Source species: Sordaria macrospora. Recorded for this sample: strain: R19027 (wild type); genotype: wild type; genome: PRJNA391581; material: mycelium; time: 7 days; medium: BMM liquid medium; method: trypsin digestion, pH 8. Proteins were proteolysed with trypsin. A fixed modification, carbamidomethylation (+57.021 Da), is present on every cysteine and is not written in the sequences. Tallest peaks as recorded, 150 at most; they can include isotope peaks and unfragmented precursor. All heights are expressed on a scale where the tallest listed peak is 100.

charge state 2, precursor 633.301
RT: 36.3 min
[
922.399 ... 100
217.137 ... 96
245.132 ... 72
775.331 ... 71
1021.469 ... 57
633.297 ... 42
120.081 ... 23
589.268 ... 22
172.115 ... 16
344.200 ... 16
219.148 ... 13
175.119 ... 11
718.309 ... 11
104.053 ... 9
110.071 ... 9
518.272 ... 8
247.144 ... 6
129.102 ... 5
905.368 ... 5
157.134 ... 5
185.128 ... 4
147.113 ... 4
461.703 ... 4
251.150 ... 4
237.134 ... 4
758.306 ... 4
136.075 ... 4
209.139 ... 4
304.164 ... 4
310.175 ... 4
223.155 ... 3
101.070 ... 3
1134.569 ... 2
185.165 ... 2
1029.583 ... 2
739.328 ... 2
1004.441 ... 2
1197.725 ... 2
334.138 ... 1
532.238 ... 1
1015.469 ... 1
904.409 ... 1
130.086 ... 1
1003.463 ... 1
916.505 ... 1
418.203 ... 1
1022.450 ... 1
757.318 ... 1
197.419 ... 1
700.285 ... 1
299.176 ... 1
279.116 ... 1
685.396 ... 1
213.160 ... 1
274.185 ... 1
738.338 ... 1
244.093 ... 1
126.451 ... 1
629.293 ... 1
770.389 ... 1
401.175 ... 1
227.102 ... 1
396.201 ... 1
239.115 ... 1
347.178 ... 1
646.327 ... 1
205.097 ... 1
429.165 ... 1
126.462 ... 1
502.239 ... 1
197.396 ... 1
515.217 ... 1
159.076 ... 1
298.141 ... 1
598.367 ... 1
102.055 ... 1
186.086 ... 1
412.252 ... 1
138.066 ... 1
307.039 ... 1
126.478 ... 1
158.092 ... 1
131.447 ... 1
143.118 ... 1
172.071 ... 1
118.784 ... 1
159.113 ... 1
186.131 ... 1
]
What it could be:
1) MIVFGEGNNER (firm, 99%)
Modified residues: none
Calculated monoisotopic mass: 1264.5870 Da
Cleavages seen: 8 of 10
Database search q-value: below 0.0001
Species: Sordaria macrospora
Measured neutral mass: 1264.587 Da
Fragment ions:
* 102.055 = immonium E
* 104.053 = immonium M
* 120.081 = immonium F
* 158.092 = y1-NH3
* 172.071 = int GN
* 175.119 = y1
* 185.165 = int IV-CO
* 205.097 = int FG
* 213.160 = int IV
* 217.137 = a2
* 219.148 = int VF-CO
* 244.093 = int NE
* 245.132 = b2
* 247.144 = int VF
* 304.164 = y2
* 334.138 = int FGE
* 344.200 = b3
* 401.175 = y3-NH3
* 418.203 = y3
* 461.703 = y8^2
* 515.217 = y4-NH3
* 589.268 = y5
* 633.297 = parent^2
* 718.309 = y6
* 757.318 = y7-H2O
* 758.306 = y7-NH3
* 775.331 = y7
* 905.368 = y8-NH3
* 922.399 = y8
* 1003.463 = y9-H2O
* 1004.441 = y9-NH3
* 1021.469 = y9